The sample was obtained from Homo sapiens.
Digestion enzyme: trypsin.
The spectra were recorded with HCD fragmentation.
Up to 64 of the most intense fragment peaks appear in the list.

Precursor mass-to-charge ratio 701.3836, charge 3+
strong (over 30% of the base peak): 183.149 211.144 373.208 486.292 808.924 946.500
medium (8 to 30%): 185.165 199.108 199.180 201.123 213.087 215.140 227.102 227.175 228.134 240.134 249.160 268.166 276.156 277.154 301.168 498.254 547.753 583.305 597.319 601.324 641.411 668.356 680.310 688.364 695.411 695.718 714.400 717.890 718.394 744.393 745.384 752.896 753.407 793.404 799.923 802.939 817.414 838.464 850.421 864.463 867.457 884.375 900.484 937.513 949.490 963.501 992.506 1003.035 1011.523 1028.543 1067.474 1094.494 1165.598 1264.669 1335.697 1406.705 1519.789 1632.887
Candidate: PLGTQ[+0.9840]VAVAVHQWLDIPEK
Certainty: almost certain
PTMs: deamidation on Q5
Elemental formula: C97H152N24O28
Theoretical neutral mass: 2101.1208 Da
Mass error: +3.9 ppm
Matched intensity: 66%
Taxon: Homo sapiens
Neutral mass: 2101.129 Da
Order taken from the database: E18-K19
Labelled peaks: 276.16 y2; 373.21 y3; 486.29 y4; 601.32 y5; 301.17 y5++; 714.40 y6; 900.48 y7; 1028.54 y8; 1165.60 y9; 583.31 y9++; 1264.67 y10; 1335.70 y11; 717.89 y12++; 753.41 y13++; 802.94 y14++; 867.46 y15++; 946.50 y17++; 1003.04 y18++; 211.14 b2; 268.17 b3; 498.25 b5; 597.32 b6; 668.36 b7; 838.46 b9; 808.92 b15++; 1011.52 y8-NH3; 744.39 y13-H2O++; 799.92 b15-H2O++; 183.15 a2; 199.11 PE-CO internal; 227.10 PE internal; 718.39 y12++ iso1